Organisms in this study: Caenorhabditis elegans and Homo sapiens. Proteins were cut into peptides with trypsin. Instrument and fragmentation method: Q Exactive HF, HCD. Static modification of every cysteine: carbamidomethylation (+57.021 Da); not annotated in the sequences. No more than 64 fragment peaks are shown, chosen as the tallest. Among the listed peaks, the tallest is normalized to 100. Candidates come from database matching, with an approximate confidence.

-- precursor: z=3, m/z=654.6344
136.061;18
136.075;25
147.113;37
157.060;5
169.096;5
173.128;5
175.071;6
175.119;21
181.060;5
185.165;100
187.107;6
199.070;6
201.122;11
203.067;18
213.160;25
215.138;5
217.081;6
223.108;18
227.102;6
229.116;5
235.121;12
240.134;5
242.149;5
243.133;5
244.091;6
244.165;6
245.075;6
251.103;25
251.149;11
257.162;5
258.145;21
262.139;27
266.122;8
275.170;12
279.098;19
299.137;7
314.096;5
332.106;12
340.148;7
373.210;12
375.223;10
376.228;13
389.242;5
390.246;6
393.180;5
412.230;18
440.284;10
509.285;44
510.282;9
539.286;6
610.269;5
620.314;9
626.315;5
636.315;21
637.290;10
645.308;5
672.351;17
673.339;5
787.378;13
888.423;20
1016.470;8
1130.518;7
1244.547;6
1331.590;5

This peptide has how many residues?
A total of 17 residues.

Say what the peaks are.
185.165 (a2+); 509.285 (y4+); 147.113 (y1+); 213.160 (b2+); 251.103 (int DY-CO); 136.075 (immonium Y); 258.145 (y2-NH3+); 888.423 (y7+); 279.098 (int DY); 203.067 (int SD); 412.230 (y3+); 672.351 (y5+); 787.378 (y6+); 275.170 (y2+); 332.106 (int SDE); 235.121 (int PH); 1016.470 (y8+); 1130.518 (y9+); 217.081 (int ES); 187.107 (int VS); 199.070 (int ES-H2O); 175.071 (int SS); 1244.547 (y10+); 245.075 (int DE); 257.162 (y2-H2O+); 157.060 (int SS-H2O); 1331.590 (y11+); 169.096 (int VS-H2O); 314.096 (int SDE-H2O)

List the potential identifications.
LVSDESSNNQTDYPHQK [99%]

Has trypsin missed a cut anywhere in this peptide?
Zero.

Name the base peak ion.
Ion a2+ is the peak at m/z 185.165: the first 2 residues (LV), charge 1+, minus CO.

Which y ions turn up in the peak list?
y1, y2, y3, y4, y5, y6, y7, y8, y9, y10 and y11.

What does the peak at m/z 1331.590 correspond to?
The ion at m/z 1331.590 is y11+, corresponding to the last 11 residues (SNNQTDYPHQK), charge 1+.